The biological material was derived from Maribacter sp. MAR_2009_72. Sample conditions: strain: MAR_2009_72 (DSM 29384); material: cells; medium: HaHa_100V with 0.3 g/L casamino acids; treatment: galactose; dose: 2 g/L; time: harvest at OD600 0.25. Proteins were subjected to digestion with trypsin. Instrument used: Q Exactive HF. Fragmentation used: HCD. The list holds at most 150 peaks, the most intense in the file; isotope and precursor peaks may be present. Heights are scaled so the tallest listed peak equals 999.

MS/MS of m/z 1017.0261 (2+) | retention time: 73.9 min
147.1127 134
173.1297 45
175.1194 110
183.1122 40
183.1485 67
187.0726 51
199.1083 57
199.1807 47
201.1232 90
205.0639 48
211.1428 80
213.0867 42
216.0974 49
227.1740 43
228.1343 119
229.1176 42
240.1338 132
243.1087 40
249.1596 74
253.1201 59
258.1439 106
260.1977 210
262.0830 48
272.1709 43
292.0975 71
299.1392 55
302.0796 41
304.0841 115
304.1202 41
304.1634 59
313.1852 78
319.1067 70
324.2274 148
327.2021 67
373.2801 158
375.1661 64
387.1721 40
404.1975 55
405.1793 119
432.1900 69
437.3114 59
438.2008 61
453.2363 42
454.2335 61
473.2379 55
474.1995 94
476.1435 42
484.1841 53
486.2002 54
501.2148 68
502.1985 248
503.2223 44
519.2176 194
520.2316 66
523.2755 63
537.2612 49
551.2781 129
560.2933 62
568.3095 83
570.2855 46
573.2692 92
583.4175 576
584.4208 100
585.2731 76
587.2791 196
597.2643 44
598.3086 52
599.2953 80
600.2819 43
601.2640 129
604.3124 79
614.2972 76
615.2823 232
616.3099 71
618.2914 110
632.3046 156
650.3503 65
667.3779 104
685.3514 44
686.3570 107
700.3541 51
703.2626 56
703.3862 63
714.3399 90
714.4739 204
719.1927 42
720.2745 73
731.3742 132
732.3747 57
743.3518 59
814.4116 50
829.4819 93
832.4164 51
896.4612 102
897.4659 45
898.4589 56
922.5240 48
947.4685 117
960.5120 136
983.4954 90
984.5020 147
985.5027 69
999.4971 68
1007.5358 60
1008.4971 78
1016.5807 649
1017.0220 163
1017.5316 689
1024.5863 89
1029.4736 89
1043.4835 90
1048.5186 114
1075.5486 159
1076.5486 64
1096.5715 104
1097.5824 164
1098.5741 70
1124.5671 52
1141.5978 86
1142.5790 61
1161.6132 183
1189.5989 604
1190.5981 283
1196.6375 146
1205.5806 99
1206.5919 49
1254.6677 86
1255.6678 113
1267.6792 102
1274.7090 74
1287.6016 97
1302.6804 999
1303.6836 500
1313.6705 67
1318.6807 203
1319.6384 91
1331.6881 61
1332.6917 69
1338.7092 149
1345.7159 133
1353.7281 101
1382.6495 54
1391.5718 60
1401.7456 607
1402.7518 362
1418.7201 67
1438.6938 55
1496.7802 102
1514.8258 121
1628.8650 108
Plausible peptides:
  LSGM[Oxidation]NLVINDMDMPLIIK, 99%
PTMs: oxidation on M4
Elemental formula: C88H153N21O27S3
Theoretical neutral mass: 2032.0407 Da
Share of listed intensity explained: 49%
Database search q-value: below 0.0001
Observed mass: 2032.038 Da
Order taken from the database: L1-S2, D12-M13, P14-L15
Peak assignments:
147.1127	y1
260.1977	y2
373.2801	y3
583.4175	y5
829.4819	y7
960.5120	y8
1075.5486	y9
1189.5989	y10
1302.6804	y11
1401.7456	y12
1514.8258	y13
1628.8650	y14
201.1232	b2
258.1439	b3
405.1793	b4
519.2176	b5
632.3046	b6
731.3742	b7
183.1122	b2-H2O
240.1338	b3-H2O
387.1721	b4-H2O
501.2148	b5-H2O
502.1985	b5-NH3
568.3095	b6-CH4SO
614.2972	b6-H2O
615.2823	b6-NH3
667.3779	b7-CH4SO
714.3399	b7-NH3
173.1297	a2
604.3124	a6
1017.0220	p++
183.1485	internal PL-CO
199.1807	internal LI-CO
205.0639	internal GM[Oxidation]
211.1428	internal PL
227.1740	internal LI
228.1343	internal NL
262.0830	internal M[Oxidation]N
292.0975	internal SGM[Oxidation]
319.1067	internal GM[Oxidation]N
324.2274	internal PLI
327.2021	internal NLV
375.1661	internal M[Oxidation]NL
432.1900	internal GM[Oxidation]NL
437.3114	internal PLII
474.1995	internal INDM
476.1435	internal NDMD
584.4208	y5 13C
732.3747	b7 13C
1076.5486	y9 13C
1190.5981	y10 13C
1303.6836	y11 13C
1402.7518	y12 13C